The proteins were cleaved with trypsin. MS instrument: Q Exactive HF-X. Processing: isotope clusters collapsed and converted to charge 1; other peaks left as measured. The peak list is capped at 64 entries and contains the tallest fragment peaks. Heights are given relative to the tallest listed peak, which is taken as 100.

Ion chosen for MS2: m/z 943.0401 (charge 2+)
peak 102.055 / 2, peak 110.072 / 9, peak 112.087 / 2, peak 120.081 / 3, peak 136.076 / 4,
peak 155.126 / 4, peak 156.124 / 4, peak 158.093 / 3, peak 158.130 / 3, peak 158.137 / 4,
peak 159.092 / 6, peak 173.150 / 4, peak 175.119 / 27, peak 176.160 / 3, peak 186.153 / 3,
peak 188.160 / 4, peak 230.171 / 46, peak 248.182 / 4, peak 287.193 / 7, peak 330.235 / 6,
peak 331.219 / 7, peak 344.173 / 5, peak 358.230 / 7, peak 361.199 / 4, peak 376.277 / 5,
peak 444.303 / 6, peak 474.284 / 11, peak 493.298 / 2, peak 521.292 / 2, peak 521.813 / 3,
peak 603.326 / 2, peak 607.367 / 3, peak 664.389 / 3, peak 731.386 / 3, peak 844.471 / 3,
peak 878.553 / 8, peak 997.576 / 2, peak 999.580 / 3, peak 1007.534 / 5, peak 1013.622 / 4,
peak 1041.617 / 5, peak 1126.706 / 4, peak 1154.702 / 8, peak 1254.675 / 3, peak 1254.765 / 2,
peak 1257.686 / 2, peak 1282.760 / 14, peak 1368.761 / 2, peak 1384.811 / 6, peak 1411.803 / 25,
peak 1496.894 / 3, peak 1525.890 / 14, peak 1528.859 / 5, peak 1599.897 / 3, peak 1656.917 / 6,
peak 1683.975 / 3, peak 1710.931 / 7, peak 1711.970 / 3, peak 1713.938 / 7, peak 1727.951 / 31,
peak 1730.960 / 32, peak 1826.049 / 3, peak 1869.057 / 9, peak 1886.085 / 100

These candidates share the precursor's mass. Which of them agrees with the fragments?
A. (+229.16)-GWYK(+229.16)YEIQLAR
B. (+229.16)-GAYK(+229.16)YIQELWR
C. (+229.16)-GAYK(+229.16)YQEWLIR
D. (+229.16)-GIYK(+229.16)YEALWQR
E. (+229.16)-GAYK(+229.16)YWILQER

B fits best.

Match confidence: firm
Assignments: y1 = 175.119; y2 = 361.199; y3 = 474.284; y4 = 603.326; y5 = 731.386; y6 = 844.471; y7 = 1007.534; b1 = 287.193; b2 = 358.230; b3 = 521.292; b4 = 878.553; b5 = 1041.617; b6 = 1154.702; b7 = 1282.760; b8 = 1411.803; y1-NH3 = 158.093; y2-NH3 = 344.173; a2 = 330.235; a3 = 493.298; a5 = 1013.622; a6 = 1126.706; a7 = 1254.765; imm E = 102.055; imm R-NH3 = 112.087; imm Y = 136.076; imm W = 159.092; intact tag = 230.171